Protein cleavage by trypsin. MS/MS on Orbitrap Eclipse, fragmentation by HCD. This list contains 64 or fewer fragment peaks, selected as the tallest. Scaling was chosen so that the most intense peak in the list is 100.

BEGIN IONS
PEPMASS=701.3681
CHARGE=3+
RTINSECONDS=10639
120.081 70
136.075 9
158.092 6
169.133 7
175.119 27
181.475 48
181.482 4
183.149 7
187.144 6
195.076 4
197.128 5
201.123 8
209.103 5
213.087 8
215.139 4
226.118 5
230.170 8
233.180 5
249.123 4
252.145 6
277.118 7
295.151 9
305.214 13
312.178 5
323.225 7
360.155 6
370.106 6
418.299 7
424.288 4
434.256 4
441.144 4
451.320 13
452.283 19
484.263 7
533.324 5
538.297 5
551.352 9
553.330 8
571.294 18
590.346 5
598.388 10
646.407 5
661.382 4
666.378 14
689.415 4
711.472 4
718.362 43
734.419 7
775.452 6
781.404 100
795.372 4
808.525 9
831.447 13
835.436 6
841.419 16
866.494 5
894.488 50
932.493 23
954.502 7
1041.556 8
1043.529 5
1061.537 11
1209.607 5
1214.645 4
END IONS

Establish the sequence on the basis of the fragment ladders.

Precursor m/z 701.3681 at 3+ works out to 2101.082 Da neutral mass.

y ladder, read from the C-terminal end, beginning with water plus a proton (19.018):
y1 175.119: +156.101 = R
y2 312.178: +137.059 = H
y4 484.263: +172.085 = perhaps A + T (order unknown)
y5 571.294: +87.031 = S
y6 718.362: +147.068 = F
y7 831.447: +113.085 = L/I
y8 932.493: +101.046 = T
y9 1061.537: +129.044 = E
Beyond the last y ion, up to the whole peptide (MH+): 1040.55 = residues not identified by this step

Starting from a proton (1.007), the b series reads from the N-terminus:
b1 452.283: +451.276 = F with the terminal +304.21
b2 551.352: +99.069 = V
b3 666.378: +115.026 = D
b4 781.404: +115.026 = D
b5 894.488: +113.084 = L/I
b6 1041.556: +147.068 = F

Reading, N- to C-terminus: (tmtpro)-FVDDLFETLFS[172.085]HR (unresolved stretches are given as masses). L is written for L/I.

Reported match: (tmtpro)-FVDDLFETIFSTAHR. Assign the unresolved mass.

- TA: calculated 172.085, observed 172.085
Peptide mass: 2101.080 Da (calculated).

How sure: 0.99
Identified fragments:
b4	781.40
F immonium	120.08
b5	894.49
y6	718.36
y1	175.12
y8	932.49
b1	452.28
y5	571.29
b3	666.38
y7	831.45
whole tag	305.21
y9	1061.54
b2	551.35
y2-NH3	295.15
b6	1041.56
y4	484.26
int FE	277.12
int TI-CO	187.14
y1-NH3	158.09
a5	866.49
y9-H2O	1043.53
int TI-H2O	197.13
y2	312.18
int AH	209.10
int FE-CO	249.12
a1	424.29
int TI	215.14